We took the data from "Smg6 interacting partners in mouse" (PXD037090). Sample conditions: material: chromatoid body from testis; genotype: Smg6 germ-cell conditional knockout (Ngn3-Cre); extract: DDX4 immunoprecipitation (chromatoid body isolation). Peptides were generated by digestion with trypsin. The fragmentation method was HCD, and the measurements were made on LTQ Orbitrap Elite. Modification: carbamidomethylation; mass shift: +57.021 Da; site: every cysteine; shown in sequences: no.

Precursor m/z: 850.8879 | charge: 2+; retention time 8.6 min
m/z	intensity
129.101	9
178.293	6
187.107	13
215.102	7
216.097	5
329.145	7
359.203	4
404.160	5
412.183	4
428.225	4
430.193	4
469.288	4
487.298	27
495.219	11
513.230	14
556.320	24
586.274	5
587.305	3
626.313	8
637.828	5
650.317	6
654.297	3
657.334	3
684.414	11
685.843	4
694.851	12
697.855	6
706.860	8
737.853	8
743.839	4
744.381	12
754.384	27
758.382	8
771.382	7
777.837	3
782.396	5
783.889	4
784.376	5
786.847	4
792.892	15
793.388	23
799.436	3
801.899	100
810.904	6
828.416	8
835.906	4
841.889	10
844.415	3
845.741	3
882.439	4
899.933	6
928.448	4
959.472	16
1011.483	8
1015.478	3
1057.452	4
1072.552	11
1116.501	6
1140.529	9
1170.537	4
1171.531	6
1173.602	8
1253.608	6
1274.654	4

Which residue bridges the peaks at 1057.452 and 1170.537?
The spacing comes out at 113.085. That corresponds to leucine or isoleucine (L/I), residue mass 113.084.

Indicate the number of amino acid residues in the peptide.
14 residues.

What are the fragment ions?
487.30 y4, 654.30 y5 +S[+79.9663], 782.40 y6 +K, 1057.45 y8 +CD, 1170.54 y9 +I, 743.84 y12 2+ +NTT, 215.10 b2 +DV, 329.15 b3 +N, 430.19 b4 +T, 777.84 b13 2+, 129.10 y1-H2O, 469.29 y4-H2O, 556.32 y5-H3PO4, 684.41 y6-H3PO4, 799.44 y7-H3PO4, 959.47 y8-H3PO4, 1072.55 y9-H3PO4, 1173.60 y10-H3PO4, 587.31 y10-H3PO4 2+, 1274.65 y11-H3PO4, 637.83 y11-H3PO4 2+, 694.85 y12-H3PO4 2+, 744.38 y13-H3PO4 2+, 784.38 y13-H2O 2+, 412.18 b4-H2O, 513.23 b5-H2O, 626.31 b6-H2O, 1116.50 b10-H3PO4, 187.11 a2, 801.90 parent-H3PO4 2+, 841.89 parent-H2O 2+, 216.10 int NT, 404.16 int CDK

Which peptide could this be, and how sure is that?
  DVNTTICDKS[+79.9663]PSRK, 95%

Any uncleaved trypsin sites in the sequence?
2, namely after K9 and R13.

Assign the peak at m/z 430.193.
Ion: b4. m/z: 430.193. Corresponds to the first 4 residues (DVNT), charge 1+.